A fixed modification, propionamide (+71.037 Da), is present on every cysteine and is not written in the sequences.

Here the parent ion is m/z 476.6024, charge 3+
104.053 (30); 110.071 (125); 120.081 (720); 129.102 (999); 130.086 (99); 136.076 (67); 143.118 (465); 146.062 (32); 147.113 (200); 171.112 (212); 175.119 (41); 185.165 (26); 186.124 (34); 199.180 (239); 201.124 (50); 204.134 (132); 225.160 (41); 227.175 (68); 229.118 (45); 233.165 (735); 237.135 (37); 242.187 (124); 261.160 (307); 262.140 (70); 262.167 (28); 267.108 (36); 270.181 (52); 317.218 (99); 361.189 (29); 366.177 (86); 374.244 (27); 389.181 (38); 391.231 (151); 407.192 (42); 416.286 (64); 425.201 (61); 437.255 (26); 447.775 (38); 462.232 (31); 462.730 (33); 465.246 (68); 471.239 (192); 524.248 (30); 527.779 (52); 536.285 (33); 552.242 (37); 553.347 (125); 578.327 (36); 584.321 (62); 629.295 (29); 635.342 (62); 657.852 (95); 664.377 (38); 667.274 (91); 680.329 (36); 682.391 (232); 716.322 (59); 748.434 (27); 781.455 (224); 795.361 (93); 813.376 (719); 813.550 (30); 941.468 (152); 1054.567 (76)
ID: LFIIKPSGFYDK [0.99]
Molecular formula: C71H106N14O17 | Error: -0.5 ppm | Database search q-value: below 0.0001 | From protein: NADH dehydrogenase [ubiquinone] 1 beta subcomplex subunit 5, mitochondrial (NDUFB5, Q02380) | Position in protein: 54-65
Peak assignments: {"129.102": "y1-H2O", "233.165": "a2", "120.081": "immonium F", "813.376": "y7", "261.160": "b2", "199.180": "II-CO internal", "147.113": "y1", "471.239": "y8 2+", "941.468": "y8", "242.187": "IK internal", "130.086": "y1-NH3", "657.852": "y11 2+", "795.361": "y7-H2O", "667.274": "PSGFYD internal", "1054.567": "y9", "262.140": "y2", "227.175": "II internal", "136.076": "immonium Y", "584.321": "y10 2+", "425.201": "y3", "716.322": "y6", "527.779": "y9 2+", "407.192": "y7 2+", "389.181": "PSGF internal", "552.242": "PSGFY internal", "462.730": "y8-NH3 2+", "462.232": "y8-H2O 2+", "629.295": "y5", "374.244": "b3"}

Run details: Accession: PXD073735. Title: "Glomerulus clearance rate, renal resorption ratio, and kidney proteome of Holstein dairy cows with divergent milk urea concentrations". organism=Bos taurus. The sample: strain: German Holstein; material: kidney cortex and medulla; medium: total mixed ration, 15% crude protein. Digestion of the proteins employed trypsin. Data acquired on Q Exactive HF.